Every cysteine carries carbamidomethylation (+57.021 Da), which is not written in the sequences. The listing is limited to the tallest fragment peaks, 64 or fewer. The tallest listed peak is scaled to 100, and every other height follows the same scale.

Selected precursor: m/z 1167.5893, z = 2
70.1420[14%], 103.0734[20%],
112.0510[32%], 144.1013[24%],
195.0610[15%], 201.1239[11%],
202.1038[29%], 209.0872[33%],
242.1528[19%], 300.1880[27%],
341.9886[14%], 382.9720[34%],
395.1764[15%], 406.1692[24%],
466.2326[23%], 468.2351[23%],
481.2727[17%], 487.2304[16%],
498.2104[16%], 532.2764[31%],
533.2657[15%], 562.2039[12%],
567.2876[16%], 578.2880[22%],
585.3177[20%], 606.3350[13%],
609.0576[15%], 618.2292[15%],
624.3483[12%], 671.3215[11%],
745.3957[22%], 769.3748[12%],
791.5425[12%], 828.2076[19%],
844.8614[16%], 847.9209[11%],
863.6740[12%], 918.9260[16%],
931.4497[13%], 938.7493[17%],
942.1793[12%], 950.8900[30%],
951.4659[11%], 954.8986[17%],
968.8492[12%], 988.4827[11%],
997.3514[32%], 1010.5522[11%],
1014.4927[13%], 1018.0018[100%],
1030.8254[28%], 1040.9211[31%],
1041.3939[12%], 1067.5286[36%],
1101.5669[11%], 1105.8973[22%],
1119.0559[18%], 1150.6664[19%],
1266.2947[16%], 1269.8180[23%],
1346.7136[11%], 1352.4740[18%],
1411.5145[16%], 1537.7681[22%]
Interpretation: TVVPTSPDPGGPQIGWNVEVER (very likely)
Mods: none; Elemental formula: C103H160N28O34; Calculated monoisotopic mass: 2333.1652 Da; Backbone bonds with an ion: 10 of 21; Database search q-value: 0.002; Neutral mass: 2333.164 Da; Termini: one end was not made by the enzyme
Peak assignments: 532.2764 -> y4 | 745.3957 -> y6 | 931.4497 -> y7 | 988.4827 -> y8 | 1101.5669 -> y9 | 1537.7681 -> y14 | 1018.0018 -> y19++ | 1067.5286 -> y20++ | 201.1239 -> b2 | 300.1880 -> b3 | 585.3177 -> b6 | 951.4659 -> b10 | 1346.7136 -> b14

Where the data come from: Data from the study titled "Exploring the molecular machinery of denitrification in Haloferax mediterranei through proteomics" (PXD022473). Source species: Haloferax mediterranei ATCC 33500. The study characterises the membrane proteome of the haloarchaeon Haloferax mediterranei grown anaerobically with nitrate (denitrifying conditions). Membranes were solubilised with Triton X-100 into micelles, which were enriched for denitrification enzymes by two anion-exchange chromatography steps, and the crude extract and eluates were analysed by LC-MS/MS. Sample conditions: strain: R-4 (ATCC 33500); material: membrane fraction (detergent micelles); genotype: wild type; treatment: anaerobic with 50 mM nitrate (denitrifying); time: 6 days anaerobic incubation; medium: 20% salt water with 0.5% yeast extract; extract: Triton X-100 solubilised membrane proteins; method: reversed-phase peptide LC, positive ESI QTOF, Auto MS/MS. Digestion protease: trypsin. Which fragmentation method? CID.